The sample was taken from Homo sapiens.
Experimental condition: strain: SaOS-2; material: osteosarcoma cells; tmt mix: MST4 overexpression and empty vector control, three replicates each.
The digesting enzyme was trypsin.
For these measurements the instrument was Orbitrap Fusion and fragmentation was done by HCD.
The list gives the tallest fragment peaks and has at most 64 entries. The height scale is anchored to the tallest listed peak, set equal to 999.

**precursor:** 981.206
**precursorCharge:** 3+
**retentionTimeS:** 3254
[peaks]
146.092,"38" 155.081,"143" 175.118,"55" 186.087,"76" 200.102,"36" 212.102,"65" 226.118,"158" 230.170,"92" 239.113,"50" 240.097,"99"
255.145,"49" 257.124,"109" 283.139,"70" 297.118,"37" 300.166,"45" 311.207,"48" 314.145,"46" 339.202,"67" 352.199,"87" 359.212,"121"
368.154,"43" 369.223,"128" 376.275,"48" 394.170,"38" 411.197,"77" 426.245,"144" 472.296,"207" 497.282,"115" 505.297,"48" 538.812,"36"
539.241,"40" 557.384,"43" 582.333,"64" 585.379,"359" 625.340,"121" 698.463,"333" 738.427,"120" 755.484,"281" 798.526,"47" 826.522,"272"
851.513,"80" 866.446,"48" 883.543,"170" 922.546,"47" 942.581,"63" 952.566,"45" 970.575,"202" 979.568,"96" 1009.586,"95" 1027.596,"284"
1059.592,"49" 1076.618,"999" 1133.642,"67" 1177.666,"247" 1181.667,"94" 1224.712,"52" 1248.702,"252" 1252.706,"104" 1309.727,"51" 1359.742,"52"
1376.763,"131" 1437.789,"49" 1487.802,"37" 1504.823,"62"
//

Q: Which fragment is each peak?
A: y1 175.118, y3 369.223, y4 426.245, y5 497.282, y6 625.340, y7 738.427, y8 851.513, y9 922.546, y10 979.568, y11 1076.618, y11++ 538.812, y12 1177.666, y13 1248.702, y14 1376.763, y15 1504.823, b1 359.212, b2 472.296, b3 585.379, b4 698.463, b5 755.484, b6 826.522, b7 883.543, b8 970.575, b9 1027.596, b11 1181.667, b12 1252.706, b13 1309.727, b14 1437.789, y2-NH3 255.145, y3-NH3 352.199, y11-NH3 1059.592, y14-NH3 1359.742, y15-NH3 1487.802, b8-H2O 952.566, b9-H2O 1009.586, a3 557.384, a6 798.526, a8 942.581, a12 1224.712, GP internal 155.081, GQ internal 186.087, QA internal 200.102, GPG internal 212.102, PGA internal 226.118, QQ internal 257.124, GPGA internal 283.139, GQQ internal 314.145, PGAL internal 339.202, PGAGQ internal 411.197, whole tag 230.170

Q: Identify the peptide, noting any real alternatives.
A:
- (tmt)-ELLLGAGSGPGAGQQQATPGALLQAGPPR - high

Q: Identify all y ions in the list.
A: y1, y3, y4, y5, y6, y7, y8, y9, y10, y11, y12, y13, y14 and y15.

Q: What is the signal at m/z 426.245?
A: m/z 426.245 is assigned as y4, that is, the last 4 residues (GPPR), charge 1+.